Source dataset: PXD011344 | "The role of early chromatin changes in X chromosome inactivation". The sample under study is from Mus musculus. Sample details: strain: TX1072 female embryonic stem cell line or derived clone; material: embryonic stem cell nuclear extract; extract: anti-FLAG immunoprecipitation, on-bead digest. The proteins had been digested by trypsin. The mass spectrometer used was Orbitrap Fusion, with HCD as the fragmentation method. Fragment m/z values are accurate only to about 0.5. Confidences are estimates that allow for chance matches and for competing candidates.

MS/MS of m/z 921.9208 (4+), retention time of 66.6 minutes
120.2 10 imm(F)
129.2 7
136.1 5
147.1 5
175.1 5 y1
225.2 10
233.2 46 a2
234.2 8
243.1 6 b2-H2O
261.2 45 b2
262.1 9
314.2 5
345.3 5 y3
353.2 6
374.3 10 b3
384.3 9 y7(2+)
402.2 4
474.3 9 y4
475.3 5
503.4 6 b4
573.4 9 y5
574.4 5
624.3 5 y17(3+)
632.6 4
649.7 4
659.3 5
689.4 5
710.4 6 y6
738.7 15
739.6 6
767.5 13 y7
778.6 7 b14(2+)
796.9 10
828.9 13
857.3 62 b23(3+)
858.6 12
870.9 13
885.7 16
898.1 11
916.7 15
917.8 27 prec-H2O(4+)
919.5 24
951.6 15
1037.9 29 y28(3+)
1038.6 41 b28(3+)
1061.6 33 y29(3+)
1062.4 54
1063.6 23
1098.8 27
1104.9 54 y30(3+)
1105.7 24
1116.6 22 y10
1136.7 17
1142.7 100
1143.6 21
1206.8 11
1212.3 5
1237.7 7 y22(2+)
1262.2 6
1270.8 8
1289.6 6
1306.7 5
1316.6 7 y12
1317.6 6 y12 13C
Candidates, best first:
  FLLEAGADQEHKTDEMHTALMEACMDGHVEVAR (99%)
PTMs: none | Formula: C154H242N44O53S4 | Error: +1.7 ppm | Order not shown by the fragments: F1-L2, G6-H11, K12-D14, E15-M16, H17-M21, E22-A23, C24-D26, V31-A32